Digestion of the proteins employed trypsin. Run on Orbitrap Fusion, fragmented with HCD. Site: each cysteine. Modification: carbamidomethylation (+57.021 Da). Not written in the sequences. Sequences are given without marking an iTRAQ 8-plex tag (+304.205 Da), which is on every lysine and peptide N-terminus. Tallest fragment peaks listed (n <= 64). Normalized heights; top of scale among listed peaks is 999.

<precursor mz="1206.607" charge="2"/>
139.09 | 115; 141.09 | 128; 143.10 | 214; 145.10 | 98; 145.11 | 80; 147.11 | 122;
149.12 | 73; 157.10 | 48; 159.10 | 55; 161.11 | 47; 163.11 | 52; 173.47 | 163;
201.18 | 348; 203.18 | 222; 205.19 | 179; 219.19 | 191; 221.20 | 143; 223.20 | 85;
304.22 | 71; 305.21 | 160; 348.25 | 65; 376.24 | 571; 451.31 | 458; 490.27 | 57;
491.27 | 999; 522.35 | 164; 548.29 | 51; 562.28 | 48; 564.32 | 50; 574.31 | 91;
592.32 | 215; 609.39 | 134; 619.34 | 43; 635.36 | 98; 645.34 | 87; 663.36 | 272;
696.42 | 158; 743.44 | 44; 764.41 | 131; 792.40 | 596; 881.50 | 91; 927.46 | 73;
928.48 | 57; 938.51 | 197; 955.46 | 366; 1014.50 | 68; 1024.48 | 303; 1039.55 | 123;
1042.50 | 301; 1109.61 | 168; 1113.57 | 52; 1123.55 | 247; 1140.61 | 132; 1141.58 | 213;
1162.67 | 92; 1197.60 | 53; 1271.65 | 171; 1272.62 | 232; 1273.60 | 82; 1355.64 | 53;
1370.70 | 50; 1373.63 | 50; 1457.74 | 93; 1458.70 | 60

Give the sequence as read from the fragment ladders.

The precursor, m/z 1206.607 with charge state 2+, has neutral mass 2411.199 Da.

In the y series, reading runs from the C-terminus and begins at water plus a proton (19.018):
y1 451.31: +432.29 = K(+304.21)
y2 522.35: +71.04 = A
y3 609.39: +87.04 = S
y4 696.42: +87.03 = S
y6 881.50: +185.08 = a gap that may be A + N, or G + Q (this step gives no order)
y7 938.51: +57.01 = G
y8 1039.55: +101.04 = T
y9 1140.61: +101.06 = T
y10 1271.65: +131.04 = M
y(n) 1457.74: +186.09 = a gap that may be W, or S + V (this step gives no order)
Beyond the last y ion, up to the whole peptide (MH+): 954.47 = a stretch of undetermined residues

Stepping through the b ions from the N-terminus, beginning from a proton (1.007):
b1 376.24: +375.23 = A with the terminal +304.21
b2 491.27: +115.03 = D
b3 592.32: +101.05 = T
b4 663.36: +71.04 = A
b5 792.40: +129.04 = E
b6 955.46: +163.06 = Y
b7 1042.50: +87.04 = S
b8 1141.58: +99.08 = V
b9 1272.62: +131.04 = M

These steps get as far as ADTAEYSVMTTG(185.08 Da)SSAK, leaving the gaps open.

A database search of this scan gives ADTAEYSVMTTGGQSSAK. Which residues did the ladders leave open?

185.08 = GQ (calculated 185.080)
Calculated mass 2411.210 Da; observed 2411.199 Da.

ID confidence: confident
Ions assigned:
| m/z | ion |
|---|---|
| 305.21 | whole tag |
| 348.25 | a1 |
| 376.24 | b1 |
| 451.31 | y1 |
| 491.27 | b2 |
| 522.35 | y2 |
| 562.28 | y9-NH3^2 |
| 564.32 | a3 |
| 574.31 | b3-H2O |
| 592.32 | b3 |
| 609.39 | y3 |
| 635.36 | a4 |
| 645.34 | b4-H2O |
| 663.36 | b4 |
| 696.42 | y4 |
| 764.41 | a5 |
| 792.40 | b5 |
| 881.50 | y6 |
| 927.46 | a6 |
| 938.51 | y7 |
| 955.46 | b6 |
| 1014.50 | a7 |
| 1024.48 | b7-H2O |
| 1039.55 | y8 |
| 1042.50 | b7 |
| 1113.57 | a8 |
| 1123.55 | b8-H2O |
| 1140.61 | y9 |
| 1141.58 | b8 |
| 1197.60 | precursor-H2O^2 |
| 1271.65 | y10 |
| 1272.62 | b9 |
| 1355.64 | b10-H2O |
| 1370.70 | y11 |
| 1373.63 | b10 |
| 1457.74 | y12 |